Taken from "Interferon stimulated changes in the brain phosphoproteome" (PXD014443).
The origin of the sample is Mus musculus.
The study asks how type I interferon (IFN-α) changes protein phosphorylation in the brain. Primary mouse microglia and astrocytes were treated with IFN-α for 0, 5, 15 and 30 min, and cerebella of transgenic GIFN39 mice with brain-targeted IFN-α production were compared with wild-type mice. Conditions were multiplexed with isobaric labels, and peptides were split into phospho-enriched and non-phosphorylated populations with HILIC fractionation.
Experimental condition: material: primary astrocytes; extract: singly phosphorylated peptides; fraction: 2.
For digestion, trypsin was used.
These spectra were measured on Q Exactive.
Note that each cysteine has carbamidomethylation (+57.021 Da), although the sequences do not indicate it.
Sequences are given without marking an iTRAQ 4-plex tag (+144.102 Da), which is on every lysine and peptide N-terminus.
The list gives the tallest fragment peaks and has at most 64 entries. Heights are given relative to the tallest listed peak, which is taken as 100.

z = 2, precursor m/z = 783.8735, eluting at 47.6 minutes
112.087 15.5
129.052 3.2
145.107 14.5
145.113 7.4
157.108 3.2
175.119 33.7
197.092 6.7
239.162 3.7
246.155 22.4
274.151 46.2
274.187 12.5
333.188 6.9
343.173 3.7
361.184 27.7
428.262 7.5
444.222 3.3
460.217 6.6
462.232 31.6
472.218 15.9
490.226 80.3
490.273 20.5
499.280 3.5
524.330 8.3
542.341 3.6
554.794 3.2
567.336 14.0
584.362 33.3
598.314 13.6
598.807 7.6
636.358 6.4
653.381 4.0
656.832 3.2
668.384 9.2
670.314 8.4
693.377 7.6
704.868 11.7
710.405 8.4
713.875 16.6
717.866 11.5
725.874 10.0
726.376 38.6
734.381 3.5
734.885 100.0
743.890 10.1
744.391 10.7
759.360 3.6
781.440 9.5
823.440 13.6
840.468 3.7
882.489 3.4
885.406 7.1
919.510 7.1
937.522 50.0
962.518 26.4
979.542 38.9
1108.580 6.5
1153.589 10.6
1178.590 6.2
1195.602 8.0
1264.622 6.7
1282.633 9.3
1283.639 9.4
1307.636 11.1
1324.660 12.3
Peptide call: ESEPTAGS[Phospho]PGRVR
Estimated confidence: confident
Other contenders: none
Modifications: phosphorylation on S8; Calculated mass: 1565.7321 Da; Explained intensity: 60%; Bond coverage: 7 of 12; Organism: Mus musculus; Order not shown by the fragments: P4-A6, G7-S8, P9-R11
Assignments: 112.087 is imm. R-NH3; 157.108 is y_1-H2O; 175.119 is y_1; 246.155 is a_1; 274.151 is b_1; 274.187 is y_2; 333.188 is a_2; 343.173 is b_2-H2O; 361.184 is b_2; 462.232 is a_3; 472.218 is b_3-H2O; 490.226 is b_3; 490.273 is y_10-H3PO4^2+; 554.794 is y_11-H3PO4^2+; 567.336 is y_5-NH3; 584.362 is y_5; 598.314 is y_12-H3PO4^2+; 653.381 is y_6-H3PO4; 670.314 is b_5-H2O; 710.405 is y_7-H3PO4; 734.885 is precursor-H3PO4^2+; 759.360 is b_6; 781.440 is y_8-H3PO4; 882.489 is y_9-H3PO4; 885.406 is b_8-H3PO4; 979.542 is y_10-H3PO4; 1108.580 is y_11-H3PO4